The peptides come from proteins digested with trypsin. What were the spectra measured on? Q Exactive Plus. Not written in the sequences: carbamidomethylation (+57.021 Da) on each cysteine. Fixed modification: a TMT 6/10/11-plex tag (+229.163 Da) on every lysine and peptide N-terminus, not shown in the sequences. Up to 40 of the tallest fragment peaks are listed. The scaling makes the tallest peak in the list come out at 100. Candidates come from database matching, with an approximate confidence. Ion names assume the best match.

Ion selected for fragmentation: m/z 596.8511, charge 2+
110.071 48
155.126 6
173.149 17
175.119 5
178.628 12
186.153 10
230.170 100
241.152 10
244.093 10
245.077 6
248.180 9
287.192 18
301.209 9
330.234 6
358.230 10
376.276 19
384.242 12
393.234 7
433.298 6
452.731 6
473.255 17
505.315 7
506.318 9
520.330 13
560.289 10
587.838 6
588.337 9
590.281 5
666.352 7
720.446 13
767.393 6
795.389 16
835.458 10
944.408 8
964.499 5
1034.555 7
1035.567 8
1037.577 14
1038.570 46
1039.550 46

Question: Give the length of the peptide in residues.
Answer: The peptide is 7 residues long.

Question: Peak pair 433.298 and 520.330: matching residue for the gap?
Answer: It works out to 87.032, which fits serine (S) (residue mass 87.032).

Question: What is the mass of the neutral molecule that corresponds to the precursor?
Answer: It comes to 1191.688 Da, via (m/z − 1.00728) × 2.

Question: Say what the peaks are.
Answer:
230.170 → tag ion
376.276 → y1
473.255 → b2
720.446 → y5
520.330 → y3
560.289 → b3
358.230 → b1
588.337 → precursor-NH3++
433.298 → y2
330.234 → a1

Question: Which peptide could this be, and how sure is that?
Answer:
1. QDSISGK [0.99]

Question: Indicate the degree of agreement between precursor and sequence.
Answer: +1.0 ppm, based on a calculated m/z of 596.8505.

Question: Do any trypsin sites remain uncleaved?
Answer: No missed sites.

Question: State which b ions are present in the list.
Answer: b1, b2 and b3.